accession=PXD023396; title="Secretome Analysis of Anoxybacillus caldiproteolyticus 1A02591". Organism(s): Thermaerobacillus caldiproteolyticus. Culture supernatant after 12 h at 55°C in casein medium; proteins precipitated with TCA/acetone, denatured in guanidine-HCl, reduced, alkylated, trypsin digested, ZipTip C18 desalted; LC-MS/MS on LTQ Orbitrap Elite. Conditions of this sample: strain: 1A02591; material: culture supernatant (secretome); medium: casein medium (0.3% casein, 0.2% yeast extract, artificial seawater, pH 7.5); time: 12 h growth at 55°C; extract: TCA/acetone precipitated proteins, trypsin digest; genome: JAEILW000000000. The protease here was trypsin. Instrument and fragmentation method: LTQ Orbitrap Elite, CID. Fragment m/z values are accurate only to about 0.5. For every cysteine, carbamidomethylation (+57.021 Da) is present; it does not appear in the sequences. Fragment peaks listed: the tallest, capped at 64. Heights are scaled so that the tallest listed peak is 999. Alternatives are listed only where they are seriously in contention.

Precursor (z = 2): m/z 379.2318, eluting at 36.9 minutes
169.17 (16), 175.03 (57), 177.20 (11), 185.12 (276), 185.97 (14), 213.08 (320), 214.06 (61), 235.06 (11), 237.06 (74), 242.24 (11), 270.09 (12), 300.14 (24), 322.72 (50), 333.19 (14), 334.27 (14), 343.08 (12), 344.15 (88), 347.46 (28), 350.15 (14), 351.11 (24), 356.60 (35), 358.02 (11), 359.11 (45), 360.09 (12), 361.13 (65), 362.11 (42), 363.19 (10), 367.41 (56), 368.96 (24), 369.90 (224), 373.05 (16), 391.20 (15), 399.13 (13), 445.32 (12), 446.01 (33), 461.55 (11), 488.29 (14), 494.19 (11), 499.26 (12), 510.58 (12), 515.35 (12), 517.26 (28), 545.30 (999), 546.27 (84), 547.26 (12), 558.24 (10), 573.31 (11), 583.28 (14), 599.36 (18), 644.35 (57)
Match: IVGEALR
Chance of being right: 95%
Precursor error: -0.4 ppm
Explained intensity: 70%
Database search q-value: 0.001
Protein: Voltage-dependent potassium channel beta subunit (HNR31_002910, A0A7W0BZZ3)
Residues: 62-68
Protein's organism: Thermaerobacillus caldiproteolyticus
Measured neutral mass: 756.449 Da
Residues the ladder does not order: G3-E4, A5-L6
Ions assigned: 175.03 is y1 | 185.12 is a2 | 213.08 is b2 | 322.72 is y6²⁺ | 359.11 is y3 | 360.09 is y3 isotope | 369.90 is prec-H2O²⁺ | 545.30 is y5 | 546.27 is y5 isotope | 644.35 is y6